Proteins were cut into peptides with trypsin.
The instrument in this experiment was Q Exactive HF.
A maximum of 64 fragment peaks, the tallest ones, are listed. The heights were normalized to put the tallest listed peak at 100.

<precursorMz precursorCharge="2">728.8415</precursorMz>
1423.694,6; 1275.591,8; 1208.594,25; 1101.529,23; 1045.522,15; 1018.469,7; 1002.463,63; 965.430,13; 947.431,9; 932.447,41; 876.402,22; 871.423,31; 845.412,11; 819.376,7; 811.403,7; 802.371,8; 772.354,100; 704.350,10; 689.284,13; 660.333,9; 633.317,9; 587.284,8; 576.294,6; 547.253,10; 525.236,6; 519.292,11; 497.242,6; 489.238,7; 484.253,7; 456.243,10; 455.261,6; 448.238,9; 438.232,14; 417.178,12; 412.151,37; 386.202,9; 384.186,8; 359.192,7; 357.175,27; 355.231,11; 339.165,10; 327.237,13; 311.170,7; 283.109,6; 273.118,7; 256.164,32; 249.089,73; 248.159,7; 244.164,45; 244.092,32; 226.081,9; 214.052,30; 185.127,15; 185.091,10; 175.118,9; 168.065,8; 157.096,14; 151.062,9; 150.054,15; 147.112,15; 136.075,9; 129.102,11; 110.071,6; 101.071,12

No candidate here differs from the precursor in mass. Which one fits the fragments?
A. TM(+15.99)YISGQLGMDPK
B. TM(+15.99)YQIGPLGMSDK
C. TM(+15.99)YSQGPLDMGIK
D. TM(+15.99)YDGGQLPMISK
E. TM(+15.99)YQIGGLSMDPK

Final answer: A, TM(+15.99)YISGQLGMDPK.

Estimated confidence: near certain
Peak identities: {"147.11": "y1", "244.16": "y2", "359.19": "y3", "547.25": "y5", "660.33": "y6", "845.41": "y8", "932.45": "y9", "1045.52": "y10", "1208.59": "y11", "249.09": "b2", "412.15": "b3", "525.24": "b4", "129.10": "y1-H2O", "185.09": "b2-CH4SO", "497.24": "a4", "273.12": "internal SGQ", "386.20": "internal ISGQ", "417.18": "internal LGMD", "101.07": "imm. Q", "136.08": "imm. Y"}